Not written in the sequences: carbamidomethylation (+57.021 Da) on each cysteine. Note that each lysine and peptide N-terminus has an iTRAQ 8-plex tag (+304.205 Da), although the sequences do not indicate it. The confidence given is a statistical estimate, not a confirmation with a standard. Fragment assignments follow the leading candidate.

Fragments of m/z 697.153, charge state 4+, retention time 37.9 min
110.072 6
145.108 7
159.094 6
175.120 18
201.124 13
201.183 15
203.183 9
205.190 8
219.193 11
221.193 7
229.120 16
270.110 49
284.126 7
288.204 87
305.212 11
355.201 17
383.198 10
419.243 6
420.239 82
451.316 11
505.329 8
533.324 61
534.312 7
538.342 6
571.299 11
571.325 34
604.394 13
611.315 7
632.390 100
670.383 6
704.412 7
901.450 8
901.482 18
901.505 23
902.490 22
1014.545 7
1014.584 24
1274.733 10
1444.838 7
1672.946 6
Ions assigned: 175.120 y1, 288.204 y2, 571.325 y5, 670.383 y6, 1274.733 y9, 1444.838 y11, 1672.946 y13, 420.239 b1, 533.324 b2, 632.390 b3, 901.482 b6, 1014.584 b7, 229.120 y4-NH3 2+, 505.329 a2, 604.394 a3, 270.110 internal PGD, 284.126 internal PAD, 305.212 cleaved tag
Likeliest peptide: DIVPGDIVEVAVGDKVPADLR (confidence 50%); else DIVPGDIVEVAVGDKVPADIR (confidence 50%)
The sequence fits with Ile and with Leu.

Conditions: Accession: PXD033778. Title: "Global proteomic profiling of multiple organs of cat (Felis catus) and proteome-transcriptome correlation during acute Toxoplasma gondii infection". Biological source: Felis catus. The sample: time: 7 days post-infection. Cleaved with trypsin. Note that the instrument was TripleTOF 5600.